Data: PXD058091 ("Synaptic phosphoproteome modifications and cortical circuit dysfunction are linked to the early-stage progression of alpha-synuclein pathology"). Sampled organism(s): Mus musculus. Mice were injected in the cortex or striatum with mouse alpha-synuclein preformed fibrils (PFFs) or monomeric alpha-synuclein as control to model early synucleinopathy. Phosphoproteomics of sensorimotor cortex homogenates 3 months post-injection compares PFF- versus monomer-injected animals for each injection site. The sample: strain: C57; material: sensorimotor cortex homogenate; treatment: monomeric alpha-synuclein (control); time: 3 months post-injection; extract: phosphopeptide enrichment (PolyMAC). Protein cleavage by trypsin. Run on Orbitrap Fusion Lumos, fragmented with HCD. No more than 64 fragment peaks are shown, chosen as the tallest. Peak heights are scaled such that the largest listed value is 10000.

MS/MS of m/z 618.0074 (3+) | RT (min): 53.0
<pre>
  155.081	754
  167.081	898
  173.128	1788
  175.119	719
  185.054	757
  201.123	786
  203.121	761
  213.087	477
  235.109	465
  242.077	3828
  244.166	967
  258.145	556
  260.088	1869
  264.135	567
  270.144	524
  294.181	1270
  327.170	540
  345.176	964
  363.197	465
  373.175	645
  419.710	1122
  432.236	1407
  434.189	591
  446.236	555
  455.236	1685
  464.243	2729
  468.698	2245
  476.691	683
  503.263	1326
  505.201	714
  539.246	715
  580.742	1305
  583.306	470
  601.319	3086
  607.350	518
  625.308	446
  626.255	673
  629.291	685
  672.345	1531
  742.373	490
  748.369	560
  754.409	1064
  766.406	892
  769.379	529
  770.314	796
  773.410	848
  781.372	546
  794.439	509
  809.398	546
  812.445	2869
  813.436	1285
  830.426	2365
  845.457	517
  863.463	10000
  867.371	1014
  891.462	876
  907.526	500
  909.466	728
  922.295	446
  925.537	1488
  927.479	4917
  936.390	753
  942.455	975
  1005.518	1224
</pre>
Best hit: LKTSPVEGLPGTAPDLEK [good]
Precursor error: +0.8 ppm
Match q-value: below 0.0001
Organism: Mus musculus
Residues whose order the peaks leave open: L1-G8, T12-A13, P14-K18
Fragment assignments:
m/z 258.145: y2-H2O+
m/z 270.144: internal TAP
m/z 455.236: y9-H2O++
m/z 464.243: y9++
m/z 539.246: internal PGTAPD
m/z 583.306: y5-H2O+
m/z 601.319: y5+
m/z 773.410: y7+
m/z 794.439: b8-H2O+
m/z 812.445: b8+
m/z 830.426: y8+
m/z 907.526: b9-H2O+
m/z 909.466: y9-H2O+
m/z 925.537: b9+
m/z 927.479: y9+